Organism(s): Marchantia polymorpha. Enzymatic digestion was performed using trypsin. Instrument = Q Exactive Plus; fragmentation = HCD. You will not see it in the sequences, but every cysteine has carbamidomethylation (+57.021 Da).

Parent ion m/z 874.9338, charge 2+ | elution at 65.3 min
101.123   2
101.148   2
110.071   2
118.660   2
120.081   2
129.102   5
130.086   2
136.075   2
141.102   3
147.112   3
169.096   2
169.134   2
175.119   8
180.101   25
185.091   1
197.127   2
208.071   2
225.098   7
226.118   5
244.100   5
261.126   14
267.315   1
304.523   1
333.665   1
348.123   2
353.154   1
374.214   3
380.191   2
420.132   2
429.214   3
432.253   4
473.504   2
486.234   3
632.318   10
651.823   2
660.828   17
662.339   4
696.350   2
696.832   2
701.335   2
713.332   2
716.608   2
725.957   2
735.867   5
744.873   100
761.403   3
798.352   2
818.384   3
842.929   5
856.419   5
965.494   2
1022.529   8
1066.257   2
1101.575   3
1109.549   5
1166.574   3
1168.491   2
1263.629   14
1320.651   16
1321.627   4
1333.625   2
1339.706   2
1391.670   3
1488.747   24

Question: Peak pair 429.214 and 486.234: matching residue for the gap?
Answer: The distance between the peaks is 57.020, which fits the residue mass of glycine (G), 57.021.

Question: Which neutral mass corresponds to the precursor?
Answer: M = (m/z − 1.00728) × 2 = 1747.853 Da.

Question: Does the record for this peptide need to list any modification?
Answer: Yes, this peptide has oxidation on M2.

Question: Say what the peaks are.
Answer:
mz,ion
175.119,y1 +R
432.253,y4 +SAV
662.339,y6 +TE
761.403,y7 +V
965.494,y9 +GF
1022.529,y10 +G
1109.549,y11 +S
1166.574,y12 +G
1263.629,y13 +P
632.318,y13++
1320.651,y14 +G
660.828,y14++
1391.670,y15 +A
696.350,y15++
1488.747,y16 +P
744.873,y16++
818.384,y17++ +M(ox)
261.126,b2 +LM(ox)
429.214,b4 +PA
486.234,b5 +G
651.823,y14-H2O++
735.867,y16-H2O++
197.127,b2-CH4SO
842.929,prec-CH4SO++
141.102,int PA-CO
169.096,int PA
226.118,int PAG
380.191,int PAGPG
120.081,imm F

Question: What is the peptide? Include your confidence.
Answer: LM(ox)PAGPGSGGFVTESAVR
Estimated confidence: 99%